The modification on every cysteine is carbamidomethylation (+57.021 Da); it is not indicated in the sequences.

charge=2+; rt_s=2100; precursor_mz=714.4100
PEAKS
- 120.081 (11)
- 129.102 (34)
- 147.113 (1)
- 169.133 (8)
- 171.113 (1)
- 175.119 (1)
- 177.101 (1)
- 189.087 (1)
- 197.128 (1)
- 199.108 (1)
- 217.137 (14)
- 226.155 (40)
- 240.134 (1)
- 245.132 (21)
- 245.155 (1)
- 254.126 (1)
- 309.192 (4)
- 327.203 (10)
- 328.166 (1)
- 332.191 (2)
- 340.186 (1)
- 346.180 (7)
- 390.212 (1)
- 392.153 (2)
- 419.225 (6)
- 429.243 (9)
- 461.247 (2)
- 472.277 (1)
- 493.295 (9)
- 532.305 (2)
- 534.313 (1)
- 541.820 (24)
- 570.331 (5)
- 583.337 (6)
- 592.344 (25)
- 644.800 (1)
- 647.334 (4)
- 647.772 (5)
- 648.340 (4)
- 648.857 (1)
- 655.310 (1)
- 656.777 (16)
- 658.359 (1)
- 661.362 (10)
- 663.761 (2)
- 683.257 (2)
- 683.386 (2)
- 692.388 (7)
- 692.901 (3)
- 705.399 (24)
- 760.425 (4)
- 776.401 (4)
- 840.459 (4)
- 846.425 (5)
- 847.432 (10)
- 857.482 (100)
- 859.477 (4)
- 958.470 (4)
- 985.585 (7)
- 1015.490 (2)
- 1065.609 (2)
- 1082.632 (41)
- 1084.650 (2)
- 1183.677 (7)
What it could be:
1) LMTPKPVSIATNR: 90%
PTMs: none; Calculated monoisotopic mass: 1426.7966 Da; Stretches of unproven order: L1-M2, S8-I9
Peak identities: 169.133 = internal PV-CO, 171.113 = internal TP-CO, 175.119 = y1, 197.128 = internal PV, 199.108 = internal TP, 217.137 = a2, 226.155 = internal PK, 245.132 = b2, 309.192 = internal TPK-H2O, 327.203 = internal TPK, 328.166 = b3-H2O, 346.180 = b3, 390.212 = y3, 419.225 = b8-NH3++, 429.243 = y8++, 461.247 = y4, 493.295 = y9++, 541.820 = y10++, 570.331 = b11++, 583.337 = y11-H2O++, 592.344 = y11++, 648.857 = y12-H2O++, 661.362 = y6, 705.399 = precursor-H2O++, 760.425 = y7, 840.459 = y8-NH3, 857.482 = y8, 985.585 = y9, 1065.609 = y10-NH3, 1082.632 = y10, 1183.677 = y11

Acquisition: Material from Homo sapiens was analysed. The enzyme used for digestion was trypsin. The method of fragmentation was HCD.